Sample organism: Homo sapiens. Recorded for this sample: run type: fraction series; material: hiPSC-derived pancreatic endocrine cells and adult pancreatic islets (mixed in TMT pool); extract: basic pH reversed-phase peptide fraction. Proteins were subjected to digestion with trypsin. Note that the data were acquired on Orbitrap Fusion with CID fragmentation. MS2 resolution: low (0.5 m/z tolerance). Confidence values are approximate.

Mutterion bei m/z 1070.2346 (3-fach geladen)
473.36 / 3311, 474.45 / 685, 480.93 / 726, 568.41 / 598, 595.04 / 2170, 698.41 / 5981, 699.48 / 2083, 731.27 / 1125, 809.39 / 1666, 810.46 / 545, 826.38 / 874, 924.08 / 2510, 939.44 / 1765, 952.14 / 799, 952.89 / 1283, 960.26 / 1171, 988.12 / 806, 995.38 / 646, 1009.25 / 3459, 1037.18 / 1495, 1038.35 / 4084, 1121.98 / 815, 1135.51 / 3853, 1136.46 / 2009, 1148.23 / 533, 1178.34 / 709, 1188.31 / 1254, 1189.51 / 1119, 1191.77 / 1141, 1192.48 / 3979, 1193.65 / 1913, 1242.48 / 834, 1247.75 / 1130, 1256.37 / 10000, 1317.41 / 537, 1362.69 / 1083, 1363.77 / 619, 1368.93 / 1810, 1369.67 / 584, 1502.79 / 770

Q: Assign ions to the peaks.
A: 473.36 = y2 +PK[TMT6plex]; 698.41 = y4 +PQ; 826.38 = y5 +Q; 939.44 = y6 +L; 1038.35 = y7 +V; 568.41 = y8++ +P; 1192.48 = y9 +G; 1362.69 = y11 +GL; 731.27 = b4; 960.26 = b6 +ND; 480.93 = b6++; 1188.31 = b8 +LD; 595.04 = b8++; 1502.79 = b11 +SQV; 924.08 = b14++ +SQE; 952.89 = b15++ +G; 1009.25 = b16++ +L; 1037.18 = b17++ +G; 1191.77 = b20++ +PVL; 1256.37 = b21++ +Q; 1368.93 = b23++ +PQ; 809.39 = y5-NH3; 1135.51 = y8 or b19++; 474.45 = y2 13C; 699.48 = y4 13C; 1193.65 = y9 13C; 1363.77 = y11 13C

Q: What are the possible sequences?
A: [TMT6plex]-TREDNDLDSQVSQEGLGPVLQPQPK[TMT6plex] (99%)

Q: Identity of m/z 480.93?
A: The m/z 480.93 peak is b6++, meaning the first 6 residues (TREDND), charge 2+.

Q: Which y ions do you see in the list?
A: y2, y4, y5, y6, y7, y8, y9 and y11.

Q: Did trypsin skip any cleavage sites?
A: It contains 1, located after R2.